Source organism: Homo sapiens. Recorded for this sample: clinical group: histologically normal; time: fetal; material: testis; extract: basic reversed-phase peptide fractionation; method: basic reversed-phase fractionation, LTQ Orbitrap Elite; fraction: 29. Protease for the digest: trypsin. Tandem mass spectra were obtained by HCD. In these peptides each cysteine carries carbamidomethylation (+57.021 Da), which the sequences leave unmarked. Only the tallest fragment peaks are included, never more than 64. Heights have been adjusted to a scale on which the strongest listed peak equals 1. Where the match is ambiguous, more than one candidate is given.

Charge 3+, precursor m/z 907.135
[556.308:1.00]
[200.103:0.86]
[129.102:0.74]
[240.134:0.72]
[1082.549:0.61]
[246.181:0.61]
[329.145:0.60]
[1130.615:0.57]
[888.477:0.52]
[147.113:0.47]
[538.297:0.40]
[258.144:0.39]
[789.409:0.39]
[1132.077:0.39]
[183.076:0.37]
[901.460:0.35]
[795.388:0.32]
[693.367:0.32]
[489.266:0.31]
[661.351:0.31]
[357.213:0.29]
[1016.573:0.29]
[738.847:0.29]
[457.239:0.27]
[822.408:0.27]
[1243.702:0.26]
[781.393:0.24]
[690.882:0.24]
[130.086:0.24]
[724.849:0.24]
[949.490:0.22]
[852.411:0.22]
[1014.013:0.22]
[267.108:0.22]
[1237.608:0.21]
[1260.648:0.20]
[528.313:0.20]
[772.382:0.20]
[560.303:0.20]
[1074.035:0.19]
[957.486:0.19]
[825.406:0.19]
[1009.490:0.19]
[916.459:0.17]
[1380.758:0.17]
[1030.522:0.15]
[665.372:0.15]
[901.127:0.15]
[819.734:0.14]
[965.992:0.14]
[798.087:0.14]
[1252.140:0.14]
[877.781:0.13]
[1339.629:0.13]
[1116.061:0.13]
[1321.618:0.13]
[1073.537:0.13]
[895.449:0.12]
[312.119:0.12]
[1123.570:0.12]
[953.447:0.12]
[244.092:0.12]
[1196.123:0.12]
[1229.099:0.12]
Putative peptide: AQEKVHEMEKEHLNKVQTANEVK (prob. 0.99)
Modifications: none | Formula: C115H191N35O39S | Theoretical neutral mass: 2718.3759 Da | Cleavages seen: 18 of 22 | From protein: Kinesin-1 heavy chain (KIF5B, P33176) | Position in protein: 676-698 | Protein's organism: Homo sapiens | Residues whose order the peaks leave open: A1-Q2, E9-E11, N20-E21
Peak identities: 556.308 = b5, 200.103 = b2, 129.102 = y1-H2O, 240.134 = internal EK-H2O, 1082.549 = y18++, 246.181 = y2, 329.145 = b3, 1130.615 = y10, 888.477 = y8, 147.113 = y1, 538.297 = b5-H2O, 258.144 = internal EK, 789.409 = y7, 1132.077 = y19++, 183.076 = b2-NH3, 901.460 = parent-NH3+++, 795.388 = b13++, 693.367 = b6, 489.266 = y4, 661.351 = y6, 357.213 = y3-H2O, 1016.573 = y9, 738.847 = b12++, 457.239 = b4, 822.408 = b7, 1243.702 = y11, 690.882 = y12++, 130.086 = y1-NH3, 949.490 = y16++, 852.411 = b14++, 1014.013 = y17++, 267.108 = internal HE, 1237.608 = b21++, 1260.648 = y21++, 528.313 = a5, 772.382 = y7-NH3, 560.303 = y5, 1074.035 = y18-NH3++, 957.486 = b16-NH3++, 916.459 = b15++, 1380.758 = y12, 665.372 = a6, 901.127 = parent-H2O+++, 965.992 = b16++, 1252.140 = y21-NH3++, 1339.629 = b11, 1116.061 = b19++, 1321.618 = b11-H2O, 1073.537 = y18-H2O++, 312.119 = b3-NH3, 1123.570 = y19-NH3++, 953.447 = b8, 244.092 = internal NE, 1196.123 = y20++, 1229.099 = b21-NH3++